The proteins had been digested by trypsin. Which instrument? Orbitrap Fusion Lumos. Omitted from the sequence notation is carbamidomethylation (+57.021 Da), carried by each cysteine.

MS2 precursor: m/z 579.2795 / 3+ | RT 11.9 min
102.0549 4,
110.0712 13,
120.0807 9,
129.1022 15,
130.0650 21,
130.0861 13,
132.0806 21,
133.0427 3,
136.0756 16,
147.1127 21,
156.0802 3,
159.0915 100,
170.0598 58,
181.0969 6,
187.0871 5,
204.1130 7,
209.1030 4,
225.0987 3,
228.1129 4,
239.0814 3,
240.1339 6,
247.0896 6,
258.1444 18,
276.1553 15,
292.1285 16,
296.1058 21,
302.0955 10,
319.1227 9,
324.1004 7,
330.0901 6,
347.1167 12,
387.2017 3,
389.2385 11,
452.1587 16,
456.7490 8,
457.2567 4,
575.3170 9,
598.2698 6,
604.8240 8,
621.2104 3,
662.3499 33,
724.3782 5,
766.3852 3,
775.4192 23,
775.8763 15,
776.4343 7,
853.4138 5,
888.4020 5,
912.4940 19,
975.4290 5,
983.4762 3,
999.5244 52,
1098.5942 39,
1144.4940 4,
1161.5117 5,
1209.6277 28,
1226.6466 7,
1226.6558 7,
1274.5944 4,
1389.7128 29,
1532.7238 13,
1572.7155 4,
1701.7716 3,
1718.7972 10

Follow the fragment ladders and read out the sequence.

The neutral mass calculated from the precursor m/z 579.2795 and charge 3+ is 1734.817 Da.

Take water plus a proton (19.018) as the start and read the y series from the C-terminus:
y1 147.1127: +128.0949 = K
y2 276.1553: +129.0426 = E
y3 389.2385: +113.0832 = L/I
y4 575.3170: +186.0785 = W
y5 662.3499: +87.0329 = S
y7 912.4940: +250.1441 = a gap that could be H + L/I
y8 999.5244: +87.0304 = S
y9 1098.5942: +99.0698 = V
y10 1226.6558: +128.0616 = Q
y11 1389.7128: +163.0570 = Y
Going from the last y ion to the whole peptide (MH+): 346.11 = a gap that could be C(+57.02) + W

b series, N-terminal end first, starting from the mass of a proton (1.007):
b2 347.1167: +346.1094 = a gap that could be C(+57.02) + W
b(n) 1161.5117: +814.3950 = an unassigned stretch

What the steps support is [346.1094 Da]YQVS[250.1441 Da]SWLEK; they leave the rest open. L = Leu or Ile.

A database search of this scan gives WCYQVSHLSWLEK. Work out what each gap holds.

346.1094 Da is WC(cam), whose residues add up to 346.110.
250.1441 Da is HL, whose residues add up to 250.143.
Whole peptide: calculated 1734.819 Da, measured 1734.817.

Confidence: 99%
Matched peaks: 147.1127: y1, 276.1553: y2, 389.2385: y3, 575.3170: y4, 662.3499: y5, 912.4940: y7, 456.7490: y7 2+, 999.5244: y8, 1098.5942: y9, 1226.6558: y10, 1389.7128: y11, 347.1167: b2, 1161.5117: b9, 129.1022: y1-H2O, 130.0861: y1-NH3, 258.1444: y2-H2O, 1209.6277: y10-NH3, 604.8240: y10-H2O 2+, 1532.7238: y12-NH3, 621.2104: b4-NH3, 1144.4940: b9-NH3, 319.1227: a2, 225.0987: int. SH, 292.1285: int. YQ, 296.1058: int. CY-CO, 324.1004: int. CY, 387.2017: int. LSW, 452.1587: int. CYQ, 102.0549: imm E, 110.0712: imm H, 133.0427: imm C(cam), 136.0756: imm Y, 159.0915: imm W